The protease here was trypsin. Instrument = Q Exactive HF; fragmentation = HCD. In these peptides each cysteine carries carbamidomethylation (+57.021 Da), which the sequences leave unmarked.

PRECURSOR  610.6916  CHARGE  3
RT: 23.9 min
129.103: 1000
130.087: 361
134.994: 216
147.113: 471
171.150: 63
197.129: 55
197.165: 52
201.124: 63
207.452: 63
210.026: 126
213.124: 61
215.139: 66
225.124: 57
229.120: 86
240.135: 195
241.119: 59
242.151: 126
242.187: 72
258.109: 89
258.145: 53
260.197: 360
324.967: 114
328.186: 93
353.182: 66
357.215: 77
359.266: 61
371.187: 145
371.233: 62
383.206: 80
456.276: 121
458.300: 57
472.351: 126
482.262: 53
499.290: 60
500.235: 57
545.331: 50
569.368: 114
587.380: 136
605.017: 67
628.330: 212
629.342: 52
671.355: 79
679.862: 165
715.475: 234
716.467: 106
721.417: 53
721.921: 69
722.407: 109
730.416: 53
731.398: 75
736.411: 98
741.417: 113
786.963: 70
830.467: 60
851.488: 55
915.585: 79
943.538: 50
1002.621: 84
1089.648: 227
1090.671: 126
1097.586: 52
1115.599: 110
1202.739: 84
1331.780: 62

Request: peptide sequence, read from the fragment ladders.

Precursor neutral mass is 1829.053 Da (m/z 610.6916, charge state 3+).

The y ions, taken from the C-terminus, build up from water plus a proton (19.018):
y1 147.113: +128.095 = K
y2 260.197: +113.084 = L/I
y3 359.266: +99.069 = V
y4 472.351: +113.085 = L/I
y5 587.380: +115.029 = D
y6 715.475: +128.095 = K
y8 915.585: +200.110 = a gap (could be L/I + S, or T + V, in either order)
y9 1002.621: +87.036 = S
y10 1089.648: +87.027 = S
y11 1202.739: +113.091 = L/I
y12 1331.780: +129.041 = E
MH+ minus the last y ion: 498.28 = a gap that this step does not resolve

From a start of one proton (1.007), the b ions read from the N-terminal end:
b2 258.145: +257.138 = a gap (could be E + K, or R + T, in either order)
b3 371.233: +113.088 = L/I
b4 499.290: +128.057 = Q
b5 628.330: +129.040 = E
b6 741.417: +113.087 = L/I
b ion 1115.599: +374.182 = a gap that this step does not resolve

Together the steps give [257.138 Da]LQELSS[200.110 Da]KDLVLK, with each open stretch written as its mass. I and L are not distinguished.

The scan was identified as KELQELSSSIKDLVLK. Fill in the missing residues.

257.138: KE, 257.138 by calculation
200.110: SI, 200.116 by calculation
Peptide mass: 1829.051 Da (calculated).

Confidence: almost certain
Ion assignments: 129.10 y1-18, 130.09 y1-17, 147.11 y1, 201.12 internal LS, 229.12 internal DL, 240.14 b2-18, 241.12 b2-17, 242.15 internal LQ, 242.19 y2-18, 258.11 internal QE, 258.15 b2, 260.20 y2, 328.19 internal DLV, 357.22 internal IKD, 359.27 y3, 371.23 b3, 458.30 y8^2+, 472.35 y4, 482.26 b4-17, 499.29 b4, 500.24 internal ELQE, 545.33 y10^2+, 569.37 y5-18, 587.38 y5, 605.02 prec-17^3+, 628.33 b5, 671.36 b12-17^2+, 679.86 b12^2+, 715.48 y6, 721.42 y13-18^2+, 721.92 y13-18^2+ iso1, 730.42 y13^2+, 736.41 b13^2+, 741.42 b6, 786.96 y14^2+, 851.49 y15^2+, 915.59 y8, 1002.62 y9, 1089.65 y10, 1097.59 b10-18, 1115.60 b10, 1202.74 y11, 1331.78 y12